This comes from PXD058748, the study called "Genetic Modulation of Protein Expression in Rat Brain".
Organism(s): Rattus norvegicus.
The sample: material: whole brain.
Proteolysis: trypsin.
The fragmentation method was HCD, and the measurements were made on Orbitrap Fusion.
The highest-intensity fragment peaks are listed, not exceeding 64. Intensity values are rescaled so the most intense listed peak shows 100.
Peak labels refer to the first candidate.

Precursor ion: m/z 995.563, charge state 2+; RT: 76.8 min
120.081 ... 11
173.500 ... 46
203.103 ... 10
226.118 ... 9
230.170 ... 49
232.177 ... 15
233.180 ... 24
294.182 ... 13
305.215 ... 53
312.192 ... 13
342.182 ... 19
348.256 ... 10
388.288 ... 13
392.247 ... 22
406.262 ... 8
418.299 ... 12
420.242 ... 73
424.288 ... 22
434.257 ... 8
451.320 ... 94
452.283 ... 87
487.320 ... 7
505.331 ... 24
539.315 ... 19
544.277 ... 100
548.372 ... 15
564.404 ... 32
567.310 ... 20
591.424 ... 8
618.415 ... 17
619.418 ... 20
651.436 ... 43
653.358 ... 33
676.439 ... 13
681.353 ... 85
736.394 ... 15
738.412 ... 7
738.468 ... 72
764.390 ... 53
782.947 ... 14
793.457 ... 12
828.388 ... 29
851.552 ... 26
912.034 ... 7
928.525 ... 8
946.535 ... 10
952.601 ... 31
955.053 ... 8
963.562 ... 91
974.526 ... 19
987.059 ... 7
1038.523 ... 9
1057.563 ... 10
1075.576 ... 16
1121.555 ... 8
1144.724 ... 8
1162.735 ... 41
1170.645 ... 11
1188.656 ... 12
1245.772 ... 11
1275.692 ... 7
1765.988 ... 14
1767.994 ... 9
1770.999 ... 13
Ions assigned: 120.08 imm(F), 294.18 internal-PLT-18, 305.22 tag ion, 312.19 internal-PLT, 392.25 a1, 420.24 b1, 451.32 y1, 539.32 a2, 564.40 y2, 567.31 b2, 651.44 y3, 653.36 a3, 681.35 b3, 738.47 y4, 764.39 b4-64, 828.39 b4, 851.55 y5, 952.60 y6, 963.56 parent-64^2, 974.53 b6-64, 1038.52 b6, 1075.58 b7-64, 1121.56 b7-18, 1144.72 y8-18, 1162.74 y8, 1188.66 b8-64, 1245.77 y9-64, 1275.69 b9-64
Candidate: [TMTpro]-DFNM[Oxidation]PLTISSLK[TMTpro] [99%]
PTMs: a TMTpro tag on the N-terminus, oxidation on M4 and a TMTpro tag on K12
Theoretical neutral mass: 1989.1102 Da
Bonds covered: 10 of 11
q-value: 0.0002
Measured neutral mass: 1989.111 Da